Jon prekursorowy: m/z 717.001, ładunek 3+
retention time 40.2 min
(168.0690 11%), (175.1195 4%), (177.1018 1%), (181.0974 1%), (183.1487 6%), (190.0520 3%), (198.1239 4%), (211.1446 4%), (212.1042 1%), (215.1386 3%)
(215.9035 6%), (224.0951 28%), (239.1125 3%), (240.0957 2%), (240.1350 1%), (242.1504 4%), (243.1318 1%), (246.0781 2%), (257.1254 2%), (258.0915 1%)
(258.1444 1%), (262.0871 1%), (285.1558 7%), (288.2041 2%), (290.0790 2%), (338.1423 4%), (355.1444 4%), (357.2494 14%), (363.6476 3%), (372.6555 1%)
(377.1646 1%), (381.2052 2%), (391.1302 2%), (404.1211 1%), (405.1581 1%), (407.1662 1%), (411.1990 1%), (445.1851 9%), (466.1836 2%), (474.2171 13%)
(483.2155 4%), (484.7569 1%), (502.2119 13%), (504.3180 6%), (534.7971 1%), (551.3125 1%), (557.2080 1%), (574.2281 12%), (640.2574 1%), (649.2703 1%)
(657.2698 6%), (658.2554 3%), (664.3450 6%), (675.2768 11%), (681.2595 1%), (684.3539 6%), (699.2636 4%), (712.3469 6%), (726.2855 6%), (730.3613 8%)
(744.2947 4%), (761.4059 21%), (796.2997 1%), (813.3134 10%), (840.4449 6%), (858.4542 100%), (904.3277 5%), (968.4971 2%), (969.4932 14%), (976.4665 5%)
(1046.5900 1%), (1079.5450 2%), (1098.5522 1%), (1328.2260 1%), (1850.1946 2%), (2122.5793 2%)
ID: GLNC(+57.02)ETSC(+57.02)LQQPPC(+57.02)FPLK
Confidence in the match: 99%
Lower-ranked matches: none close
Mods: carbamidomethylation on C4, carbamidomethylation on C8 and carbamidomethylation on C14 | Calculated monoisotopic mass: 2147.9802 Da | Intensity explained: 61% | Bonds covered: 9 of 17 | From protein: Myeloperoxidase (Mpo, P11247) | Taxon: Mus musculus | Peptide ends: one end was not made by the enzyme
Assigned peaks: y3 (357.2494); y4 (504.3180); y5 (664.3450); y6 (761.4059); y6 2+ (381.2052); y7 (858.4542); b3 (285.1558); b4 (445.1851); b5 (574.2281); b6 (675.2768); y8-NH3 (969.4932); b5-NH3 (557.2080); b6-H2O (657.2698); b6-NH3 (658.2554); b7-H2O (744.2947); b8-H2O (904.3277); internal PL-CO (183.1487); internal PL (211.1446); internal LQ (242.1504); internal QQ (257.1254); internal PC(+57.02) (258.0915); internal C(+57.02)E-CO (262.0871); internal C(+57.02)E (290.0790); internal PPC(+57.02) (355.1444); internal C(+57.02)ET (391.1302); internal NC(+57.02)E (404.1211); internal PC(+57.02)F (405.1581); internal PPC(+57.02)F (502.2119); internal PPC(+57.02)FPL (712.3469)

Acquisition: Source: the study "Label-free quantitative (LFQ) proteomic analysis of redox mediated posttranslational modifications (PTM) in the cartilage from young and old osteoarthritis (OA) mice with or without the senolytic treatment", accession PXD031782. Organism(s): Mus musculus. Cleavage enzyme: trypsin. Note that the instrument was Q Exactive HF.